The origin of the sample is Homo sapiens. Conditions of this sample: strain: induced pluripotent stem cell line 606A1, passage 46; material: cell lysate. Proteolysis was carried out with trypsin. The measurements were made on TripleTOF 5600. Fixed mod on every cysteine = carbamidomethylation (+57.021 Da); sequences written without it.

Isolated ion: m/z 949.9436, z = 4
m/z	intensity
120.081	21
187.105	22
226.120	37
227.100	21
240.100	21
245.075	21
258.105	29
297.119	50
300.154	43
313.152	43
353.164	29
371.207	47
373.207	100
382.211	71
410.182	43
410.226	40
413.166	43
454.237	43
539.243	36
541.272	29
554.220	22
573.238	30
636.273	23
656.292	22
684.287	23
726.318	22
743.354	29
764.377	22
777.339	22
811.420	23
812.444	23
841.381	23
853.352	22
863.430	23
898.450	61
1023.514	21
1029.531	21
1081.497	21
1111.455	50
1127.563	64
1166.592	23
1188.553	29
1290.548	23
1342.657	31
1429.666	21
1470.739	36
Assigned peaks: y3 +PEK = 373.21; y3^2 = 187.11; y7 = 811.42; y8 +S = 898.45; y10 +TQ = 1127.56; y12 +SQ = 1342.66; y13 +Q = 1470.74; b2 +[Gln->pyro-Glu]-QQ = 240.10; b3 +G = 297.12; b5 +LE = 539.24; b10 = 1111.46; b6-H2O = 636.27; int. GLE = 300.15; int. QSP = 313.15
Call: [Gln->pyro-Glu]-QQGLEDAEQELLSDDASSVSQIQSQTQSPQNVPEK (confidence 90%)
Modifications: cyclisation to pyroglutamate on the N-terminus | Monoisotopic mass: 3795.7559 Da | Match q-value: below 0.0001 | Protein: Gamma-adducin (ADD3, Q9UEY8) | Taxon: Homo sapiens